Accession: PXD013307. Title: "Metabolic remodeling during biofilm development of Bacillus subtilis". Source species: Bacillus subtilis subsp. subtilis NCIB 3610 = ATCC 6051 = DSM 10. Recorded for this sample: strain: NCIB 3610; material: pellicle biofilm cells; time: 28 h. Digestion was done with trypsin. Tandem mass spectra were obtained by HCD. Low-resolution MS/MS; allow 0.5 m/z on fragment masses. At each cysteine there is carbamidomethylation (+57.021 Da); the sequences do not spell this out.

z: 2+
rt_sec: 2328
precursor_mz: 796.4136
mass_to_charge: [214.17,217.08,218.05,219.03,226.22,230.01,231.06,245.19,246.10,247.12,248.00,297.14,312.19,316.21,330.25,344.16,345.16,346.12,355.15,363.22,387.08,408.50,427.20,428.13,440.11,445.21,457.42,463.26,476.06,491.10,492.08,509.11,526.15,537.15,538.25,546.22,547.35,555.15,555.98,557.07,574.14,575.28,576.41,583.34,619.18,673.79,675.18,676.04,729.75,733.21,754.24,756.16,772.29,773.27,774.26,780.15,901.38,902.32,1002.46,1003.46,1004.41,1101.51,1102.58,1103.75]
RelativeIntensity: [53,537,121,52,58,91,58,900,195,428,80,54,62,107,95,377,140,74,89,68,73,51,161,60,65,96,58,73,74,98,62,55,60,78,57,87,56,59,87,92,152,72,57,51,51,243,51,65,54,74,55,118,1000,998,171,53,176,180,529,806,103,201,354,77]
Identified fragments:
* 363.22 = y3 +STR
* 476.06 = y4 +I
* 675.18 = y7 +GAA
* 772.29 = y8 +P
* 901.38 = y9 +E
* 1002.46 = y10 +T
* 1101.51 = y11 +V
* 673.79 = y13(2+) +PF
* 247.12 = b2 +VM[+15.9949]
* 344.16 = b3 +P
* 491.10 = b4 +F
* 754.24 = y8-H2O
* 316.21 = a3
* 463.26 = a4
Top hit: VM[+15.9949]PFVTEPGAAISTR
Probability correct: 0.99
Alternative assignments: n/a
Modified residues: oxidation on M2 | Intensity explained: 32% | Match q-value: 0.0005 | Taxon: Bacillus subtilis | Precursor neutral mass: 1590.813 Da